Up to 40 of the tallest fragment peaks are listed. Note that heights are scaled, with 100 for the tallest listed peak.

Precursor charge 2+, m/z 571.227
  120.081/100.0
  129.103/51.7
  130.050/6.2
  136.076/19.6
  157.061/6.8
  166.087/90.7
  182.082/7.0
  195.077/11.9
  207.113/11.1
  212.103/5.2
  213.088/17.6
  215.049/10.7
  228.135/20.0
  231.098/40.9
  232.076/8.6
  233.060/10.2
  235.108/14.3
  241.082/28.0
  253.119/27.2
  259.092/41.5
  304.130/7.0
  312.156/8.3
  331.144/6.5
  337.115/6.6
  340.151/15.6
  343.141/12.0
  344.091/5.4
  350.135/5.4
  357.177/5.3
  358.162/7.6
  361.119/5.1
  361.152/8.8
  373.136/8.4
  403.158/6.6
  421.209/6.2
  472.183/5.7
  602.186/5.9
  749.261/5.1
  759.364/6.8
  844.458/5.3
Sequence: EEVQCEGNSF
Chance of being right: 0.90
Modifications: none | Matched intensity: 65% | Bond coverage: 4 of 9 | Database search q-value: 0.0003 | Organism: Homo sapiens | Precursor neutral mass: 1140.439 Da
Annotated peaks: 120.081 F immonium, 166.087 y1, 215.049 internal CE-H2O, 228.135 internal VQ, 231.098 a2, 232.076 internal QC, 233.060 internal CE, 235.108 y2-H2O, 241.082 b2-H2O, 253.119 y2, 259.092 b2, 331.144 internal VQC, 340.151 b3-H2O, 350.135 y3-NH3, 357.177 internal EVQ, 358.162 b3, 361.119 internal QCE

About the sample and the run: Species sampled: Homo sapiens. The sample: material: lung tumor tissue; clinical group: non-small cell lung carcinoma; extract: MHC class I immunoprecipitation (W6/32), eluted peptides. No protease digestion was performed before the peptides were measured. These spectra were measured on orbitrap.